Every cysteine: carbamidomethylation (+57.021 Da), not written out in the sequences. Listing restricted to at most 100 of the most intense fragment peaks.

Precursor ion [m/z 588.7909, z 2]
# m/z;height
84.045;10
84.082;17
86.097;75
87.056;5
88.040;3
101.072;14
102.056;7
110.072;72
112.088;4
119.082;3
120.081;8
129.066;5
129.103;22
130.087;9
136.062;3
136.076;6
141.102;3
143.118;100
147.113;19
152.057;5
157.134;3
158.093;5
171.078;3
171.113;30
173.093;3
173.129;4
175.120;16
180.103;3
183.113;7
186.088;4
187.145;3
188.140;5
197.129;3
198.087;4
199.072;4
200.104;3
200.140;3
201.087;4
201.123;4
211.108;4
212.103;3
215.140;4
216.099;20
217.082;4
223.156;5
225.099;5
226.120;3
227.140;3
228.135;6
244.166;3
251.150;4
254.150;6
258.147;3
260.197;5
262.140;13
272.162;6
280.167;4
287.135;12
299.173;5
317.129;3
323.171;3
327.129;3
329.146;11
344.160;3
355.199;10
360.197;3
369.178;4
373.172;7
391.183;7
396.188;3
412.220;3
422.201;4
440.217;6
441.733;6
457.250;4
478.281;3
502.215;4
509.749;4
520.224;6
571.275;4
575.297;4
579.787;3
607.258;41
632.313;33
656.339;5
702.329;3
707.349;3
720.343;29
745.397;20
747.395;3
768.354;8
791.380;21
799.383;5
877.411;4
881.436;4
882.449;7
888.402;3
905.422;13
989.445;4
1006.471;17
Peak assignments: 147.113 is y1 | 262.140 is y2 | 391.183 is y3 | 520.224 is y4 | 607.258 is y5 | 720.343 is y6 | 791.380 is y7 | 905.422 is y8 | 1006.471 is y9 | 171.113 is b2 | 272.162 is b3 | 129.103 is y1-18 | 130.087 is y1-17 | 373.172 is y3-18 | 502.215 is y4-18 | 702.329 is y6-18 | 888.402 is y8-17 | 989.445 is y9-17 | 254.150 is b3-18 | 369.178 is b4-17 | 440.217 is b5-17 | 143.118 is a2 | 244.166 is a3 | 579.787 is parent-18^2 | 158.093 is internal-NA-28 | 173.129 is internal-LS-28 | 183.113 is internal-LS-18 | 186.088 is internal-NA | 187.145 is internal-IT-28 | 197.129 is internal-IT-18 | 198.087 is internal-TN-18 | 199.072 is internal-SE-18 | 201.123 is internal-LS | 215.140 is internal-IT | 216.099 is internal-TN | 217.082 is internal-SE | 287.135 is internal-TNA | 299.173 is internal-NAL | 84.045 is immonium E-18 | 84.082 is immonium K-17 | 86.097 is immonium L/I | 87.056 is immonium N | 88.040 is immonium D | 102.056 is immonium E
Best match: GITNALSEEDK
Certainty: confident
Modified residues: none; Chemical formula: C48H81N13O21; Monoisotopic mass: 1175.5670 Da; Share of listed intensity explained: 61%; Observed mass: 1175.567 Da; Specificity: one end was not made by the enzyme; Residues whose order the peaks leave open: G1-I2

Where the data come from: The specimen is from Homo sapiens. Sample details: time: 1 h; method: label-free. Peptides were produced with trypsin as the protease. Fragmentation used: HCD.